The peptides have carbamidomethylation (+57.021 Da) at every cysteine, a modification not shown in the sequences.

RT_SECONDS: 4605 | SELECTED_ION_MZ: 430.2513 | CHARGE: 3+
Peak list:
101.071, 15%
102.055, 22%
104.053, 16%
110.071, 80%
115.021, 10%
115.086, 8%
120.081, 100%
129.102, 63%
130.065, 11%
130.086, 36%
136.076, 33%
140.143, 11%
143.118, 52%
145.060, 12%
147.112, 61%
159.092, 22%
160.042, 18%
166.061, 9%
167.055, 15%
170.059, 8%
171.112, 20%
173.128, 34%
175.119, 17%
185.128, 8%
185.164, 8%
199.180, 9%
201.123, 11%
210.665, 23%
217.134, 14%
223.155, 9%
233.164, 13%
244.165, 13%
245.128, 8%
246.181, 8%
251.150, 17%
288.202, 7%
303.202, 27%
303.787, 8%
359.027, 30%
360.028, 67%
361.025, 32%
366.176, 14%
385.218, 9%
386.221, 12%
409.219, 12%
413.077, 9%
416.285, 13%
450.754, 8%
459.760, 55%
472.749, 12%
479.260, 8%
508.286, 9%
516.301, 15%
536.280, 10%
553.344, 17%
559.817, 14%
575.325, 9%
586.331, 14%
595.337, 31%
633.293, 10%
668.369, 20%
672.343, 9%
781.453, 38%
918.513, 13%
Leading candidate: VASLHLDHLGVK
Confidence in the match: secure
Monoisotopic mass: 1287.7299 Da | Explained intensity: 47% | Backbone bonds with an ion: 11 of 11 | From protein: Adenosylhomocysteinase (LOC116299112, A0A6P8I4X0) | Observed mass: 1287.732 Da | Stretches of unproven order: none
Fragment ions: imm(H) = 110.071 | y1-H2O = 129.102 | y1 = 147.112 | y8(2+) = 459.760 | a2 = 143.118 | y7 = 781.453 | y1-NH3 = 130.086 | y11(2+) = 595.337 | y3 = 303.202 | b2 = 171.112 | y6 = 668.369 | y5 = 553.344 | y9(2+) = 516.301 | y10(2+) = 559.817 | y11-H2O(2+) = 586.331 | HLD internal = 366.176 | y8 = 918.513 | y4 = 416.285 | ASLH internal = 409.219 | b5 = 508.286 | y2 = 246.181 | LHLD internal = 479.260 | y8-H2O(2+) = 450.754

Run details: The biological source of the sample is Actinia fragacea. The sample: material: nematocysts; extract: SDT buffer protein extract, trypsin digest. The peptides come from proteins digested with trypsin. Instrument: Q Exactive HF.